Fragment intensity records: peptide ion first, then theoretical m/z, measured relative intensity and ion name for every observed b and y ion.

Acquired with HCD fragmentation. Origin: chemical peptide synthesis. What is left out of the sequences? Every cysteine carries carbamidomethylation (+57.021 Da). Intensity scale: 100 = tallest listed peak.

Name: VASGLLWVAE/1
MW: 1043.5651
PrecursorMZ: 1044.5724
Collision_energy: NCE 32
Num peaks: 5
219.098 18 y2
428.250 65 b5
541.334 66 b6
727.414 100 b7
826.482 39 b8

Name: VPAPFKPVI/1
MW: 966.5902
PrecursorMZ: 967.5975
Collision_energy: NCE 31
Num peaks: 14
197.128 21 b2
231.170 1 y2
268.166 11 b3
328.223 17 y3
365.218 13 b4
456.318 24 y4
512.287 22 b5
603.386 2 y5
640.382 100 b6
700.439 39 y6
737.434 11 b7
771.476 8 y7
836.503 17 b8
868.529 10 y8

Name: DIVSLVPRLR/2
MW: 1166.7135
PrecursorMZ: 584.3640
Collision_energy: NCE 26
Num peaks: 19
175.119 17 y1
229.118 20 b2
288.203 2 y2
320.716 2 y5^2
328.187 11 b3
377.258 3 y6^2
415.219 8 b4
420.774 11 y7^2
470.309 28 y8^2
526.851 100 y9^2
528.303 8 b5
541.357 30 y4
627.371 7 b6
640.425 12 y5
753.509 8 y6
840.541 23 y7
880.525 3 b8
939.610 7 y8
993.609 15 b9

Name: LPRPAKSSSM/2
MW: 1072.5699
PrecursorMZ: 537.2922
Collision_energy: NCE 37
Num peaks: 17
150.058 69 y1
211.144 8 b2
237.090 93 y2
367.245 44 b3
375.735 36 b7^2
419.251 27 b8^2
462.767 30 b9^2
480.750 49 y9^2
535.335 38 b5
539.249 10 y5
663.430 100 b6
707.339 26 y7
750.462 38 b7
837.494 16 b8
863.440 10 y8
924.526 12 b9
960.493 62 y9

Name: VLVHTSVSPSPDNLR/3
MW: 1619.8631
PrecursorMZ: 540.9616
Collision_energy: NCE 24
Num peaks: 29
175.119 1 y1
213.160 6 b2
288.203 1 y2
307.666 50 y5^2
312.228 1 b3
319.187 2 b6^2
351.182 3 y6^2
368.721 2 b7^2
399.709 89 y7^2
402.246 5 y3
412.237 11 b8^2
443.225 23 y8^2
449.287 4 b4
460.764 12 b9^2
504.280 9 b10^2
517.273 6 y4
550.335 5 b5
552.806 1 b11^2
614.326 100 y5
637.367 9 b6
655.328 2 y12^2
701.358 23 y6
704.863 4 y13^2
736.435 19 b7
761.405 1 y14^2
798.410 42 y7
823.467 54 b8
885.442 4 y8
1007.552 9 b10

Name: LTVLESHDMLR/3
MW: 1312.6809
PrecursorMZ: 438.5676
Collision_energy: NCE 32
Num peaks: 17
175.119 24 y1
215.139 47 b2
288.203 8 y2
314.207 7 b3
336.168 28 y5^2
379.684 53 y6^2
419.243 36 y3
444.206 36 y7^2
500.748 100 y8^2
534.270 43 y4
550.282 39 y9^2
600.806 21 y10^2
671.329 35 y5
758.361 92 y6
887.404 94 y7
1000.488 65 y8
1099.556 1 y9